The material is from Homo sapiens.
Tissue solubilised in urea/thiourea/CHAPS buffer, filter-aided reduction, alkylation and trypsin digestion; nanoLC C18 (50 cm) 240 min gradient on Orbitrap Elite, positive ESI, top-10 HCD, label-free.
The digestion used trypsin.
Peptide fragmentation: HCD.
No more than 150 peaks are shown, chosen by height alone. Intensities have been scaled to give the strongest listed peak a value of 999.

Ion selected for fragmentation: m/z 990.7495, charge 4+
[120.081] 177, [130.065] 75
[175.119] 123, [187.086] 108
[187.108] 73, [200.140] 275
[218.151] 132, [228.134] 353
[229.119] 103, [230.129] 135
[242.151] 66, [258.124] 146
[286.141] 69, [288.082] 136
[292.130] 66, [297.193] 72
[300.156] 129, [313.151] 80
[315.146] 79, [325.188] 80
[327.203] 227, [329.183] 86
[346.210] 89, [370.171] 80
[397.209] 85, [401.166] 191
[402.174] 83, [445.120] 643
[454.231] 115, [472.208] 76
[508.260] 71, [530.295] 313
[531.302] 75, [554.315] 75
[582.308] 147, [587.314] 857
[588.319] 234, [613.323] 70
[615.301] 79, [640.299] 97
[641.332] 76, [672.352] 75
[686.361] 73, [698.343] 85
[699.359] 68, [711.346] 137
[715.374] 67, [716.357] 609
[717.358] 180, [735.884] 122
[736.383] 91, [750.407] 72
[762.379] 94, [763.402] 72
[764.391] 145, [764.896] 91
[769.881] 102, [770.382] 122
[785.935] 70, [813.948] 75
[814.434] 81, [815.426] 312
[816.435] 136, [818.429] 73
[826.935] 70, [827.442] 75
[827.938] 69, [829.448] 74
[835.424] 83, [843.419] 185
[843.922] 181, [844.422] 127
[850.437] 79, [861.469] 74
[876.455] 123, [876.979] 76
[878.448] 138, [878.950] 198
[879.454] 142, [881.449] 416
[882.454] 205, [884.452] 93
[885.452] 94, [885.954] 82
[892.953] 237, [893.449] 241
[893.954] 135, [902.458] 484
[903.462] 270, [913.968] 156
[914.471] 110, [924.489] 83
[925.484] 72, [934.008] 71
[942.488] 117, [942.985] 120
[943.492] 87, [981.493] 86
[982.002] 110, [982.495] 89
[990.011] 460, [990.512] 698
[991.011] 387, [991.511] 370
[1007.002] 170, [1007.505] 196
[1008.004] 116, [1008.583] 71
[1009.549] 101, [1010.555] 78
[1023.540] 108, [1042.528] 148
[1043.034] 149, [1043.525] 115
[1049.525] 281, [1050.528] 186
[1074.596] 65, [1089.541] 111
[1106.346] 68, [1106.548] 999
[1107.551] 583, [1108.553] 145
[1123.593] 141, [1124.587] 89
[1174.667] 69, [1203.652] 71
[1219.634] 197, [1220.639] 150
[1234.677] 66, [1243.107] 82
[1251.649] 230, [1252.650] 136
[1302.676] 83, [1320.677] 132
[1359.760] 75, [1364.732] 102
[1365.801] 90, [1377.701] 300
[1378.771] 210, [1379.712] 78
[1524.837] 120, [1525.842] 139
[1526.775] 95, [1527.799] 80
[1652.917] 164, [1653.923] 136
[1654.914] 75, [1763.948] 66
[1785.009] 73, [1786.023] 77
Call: AWGPGLEGGVVGK(cam)SADFVVEAIGDDVGTLGFSVEGPSQAK
Certainty: weak
Neutral mass: 3958.969 Da
Identified fragments:
120.081 Imm-F
187.108 internal SV
200.140 y2-H2O
218.151 y2
229.119 internal VE
230.129 a2
242.151 internal AIG
258.124 b2
286.141 internal IGD
288.082 internal GDD
292.130 internal GFS
300.156 internal GLE
313.151 internal PSQ
315.146 b3
325.188 internal GPGL
329.183 y3-NH3
346.210 y3
370.171 internal GPSQ
397.209 internal PGLE
401.166 internal IGDD
454.231 internal PGLEG
530.295 y5
531.302 y5 isotope
582.308 b6
587.314 y6
588.319 y6 isotope
698.343 y7-H2O
711.346 b7
716.357 y7
717.358 y7 isotope
769.881 b16++
770.382 b16++ isotope
815.426 y8
816.435 y8 isotope
843.419 b17++
843.922 b17++ isotope
844.422 b17++ 2nd isotope
884.452 y9-H2O
885.452 y9-H2O isotope
892.953 b18++
893.449 b18++ isotope
893.954 b18++ 2nd isotope
902.458 y9
903.462 y9 isotope
942.488 b19++
942.985 b19++ isotope
943.492 b19++ 2nd isotope
1007.002 b20++
1007.505 b20++ isotope
1008.004 b20++ 2nd isotope
1042.528 b21++
1043.034 b21++ isotope
1049.525 y10
1050.528 y10 isotope
1106.548 y11
1107.551 y11 isotope
1108.553 y11 2nd isotope
1219.634 y12
1220.639 y12 isotope
1302.676 y13-H2O
1320.677 y13
1377.701 y14